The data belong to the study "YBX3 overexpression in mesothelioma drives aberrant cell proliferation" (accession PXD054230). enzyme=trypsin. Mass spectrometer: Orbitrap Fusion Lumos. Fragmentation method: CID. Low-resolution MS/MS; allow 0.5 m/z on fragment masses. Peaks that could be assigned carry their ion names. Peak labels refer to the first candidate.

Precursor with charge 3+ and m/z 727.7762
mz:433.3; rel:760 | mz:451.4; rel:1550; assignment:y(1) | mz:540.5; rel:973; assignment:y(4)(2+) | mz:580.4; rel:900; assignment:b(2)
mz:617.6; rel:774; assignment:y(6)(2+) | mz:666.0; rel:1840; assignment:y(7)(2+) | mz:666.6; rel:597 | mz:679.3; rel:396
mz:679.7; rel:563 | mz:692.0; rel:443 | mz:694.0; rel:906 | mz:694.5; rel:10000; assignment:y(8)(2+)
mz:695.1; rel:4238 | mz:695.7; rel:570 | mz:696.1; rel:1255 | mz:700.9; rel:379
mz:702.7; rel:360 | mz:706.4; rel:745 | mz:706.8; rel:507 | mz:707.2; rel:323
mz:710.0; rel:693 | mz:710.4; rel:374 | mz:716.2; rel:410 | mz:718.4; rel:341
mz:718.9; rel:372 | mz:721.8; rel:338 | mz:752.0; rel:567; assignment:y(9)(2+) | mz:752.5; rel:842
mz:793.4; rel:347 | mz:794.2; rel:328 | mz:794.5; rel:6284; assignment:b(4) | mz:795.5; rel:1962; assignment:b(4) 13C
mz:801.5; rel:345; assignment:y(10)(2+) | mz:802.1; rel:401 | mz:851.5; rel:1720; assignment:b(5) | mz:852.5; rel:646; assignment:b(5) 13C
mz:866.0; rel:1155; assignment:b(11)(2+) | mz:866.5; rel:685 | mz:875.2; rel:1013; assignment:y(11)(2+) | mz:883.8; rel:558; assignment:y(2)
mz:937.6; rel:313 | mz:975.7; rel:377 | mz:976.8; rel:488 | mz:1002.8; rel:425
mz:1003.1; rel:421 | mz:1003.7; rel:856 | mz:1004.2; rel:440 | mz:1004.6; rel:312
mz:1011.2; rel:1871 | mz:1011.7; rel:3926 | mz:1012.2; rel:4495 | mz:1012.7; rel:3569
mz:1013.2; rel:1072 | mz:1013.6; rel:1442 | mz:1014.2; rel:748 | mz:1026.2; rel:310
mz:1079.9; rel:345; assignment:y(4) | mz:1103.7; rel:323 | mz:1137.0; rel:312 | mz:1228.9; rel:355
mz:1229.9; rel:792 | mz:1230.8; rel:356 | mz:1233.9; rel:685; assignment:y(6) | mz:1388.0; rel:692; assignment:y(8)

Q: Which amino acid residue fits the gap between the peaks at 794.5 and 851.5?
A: The separation is 57.0, consistent with glycine (G) at residue mass 57.0.

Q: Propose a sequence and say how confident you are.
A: [TMTpro]-QFVDGPPGPVK[TMTpro]K[TMTpro], high

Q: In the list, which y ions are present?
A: y1, y2, y4, y6, y7, y8, y9, y10 and y11.